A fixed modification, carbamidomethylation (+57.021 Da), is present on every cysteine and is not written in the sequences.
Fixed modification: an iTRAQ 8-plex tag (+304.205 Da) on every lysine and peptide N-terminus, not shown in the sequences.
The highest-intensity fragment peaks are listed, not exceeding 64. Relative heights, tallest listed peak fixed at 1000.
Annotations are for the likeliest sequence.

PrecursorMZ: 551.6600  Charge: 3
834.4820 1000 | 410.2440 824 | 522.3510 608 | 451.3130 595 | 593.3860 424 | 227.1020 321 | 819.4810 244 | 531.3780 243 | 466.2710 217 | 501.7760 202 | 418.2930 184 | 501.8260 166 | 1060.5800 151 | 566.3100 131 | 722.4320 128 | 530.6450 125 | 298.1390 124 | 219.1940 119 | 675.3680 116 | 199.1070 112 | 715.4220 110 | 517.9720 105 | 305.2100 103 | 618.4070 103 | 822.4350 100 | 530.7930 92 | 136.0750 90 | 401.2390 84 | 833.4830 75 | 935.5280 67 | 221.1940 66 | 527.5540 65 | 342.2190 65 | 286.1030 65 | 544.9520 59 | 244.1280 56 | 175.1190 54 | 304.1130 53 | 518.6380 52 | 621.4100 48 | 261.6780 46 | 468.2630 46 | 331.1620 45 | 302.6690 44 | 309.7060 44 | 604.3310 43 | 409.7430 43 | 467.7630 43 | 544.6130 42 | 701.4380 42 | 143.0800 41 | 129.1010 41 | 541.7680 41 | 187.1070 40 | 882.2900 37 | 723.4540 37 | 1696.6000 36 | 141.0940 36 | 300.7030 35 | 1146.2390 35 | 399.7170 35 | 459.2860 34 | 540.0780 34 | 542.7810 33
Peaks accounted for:
451.3130	y(1)
522.3510	y(2)
261.6780	y(2)^2
593.3860	y(3)
722.4320	y(4)
819.4810	y(5)
410.2440	y(5)^2
467.7630	y(6)^2
418.2930	b(1)
531.3780	b(2)
618.4070	b(3)
834.4820	b(5)
1060.5800	b(7)
401.2390	y(5)-H2O^2
701.4380	b(4)-H2O
143.0800	internal-AA
199.1070	internal-PE-CO
227.1020	internal-PE
286.1030	internal-STD-H2O
298.1390	internal-PEA
304.1130	internal-STD
305.2100	whole tag
468.2630	y(6)^2+i
Proposed peptide: LLSTDPEAAK (99%)
Modified residues: only the fixed ones | Chemical formula: C59[13C]14H125N17[15N]2O23 | Mass error: -1.5 ppm | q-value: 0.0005 | Protein match: Beta-adaptin appendage C-terminal subdomain domain-containing protein (PtAP1/2beta, B7S4C6) | Position in protein: 534-543 | Taxon: Phaeodactylum tricornutum | Order not shown by the fragments: none

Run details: The sample derives from Phaeodactylum tricornutum. Recorded for this sample: material: cells. Protein digestion was performed with trypsin. The mass spectrometer used for acquisition was LTQ Orbitrap Velos.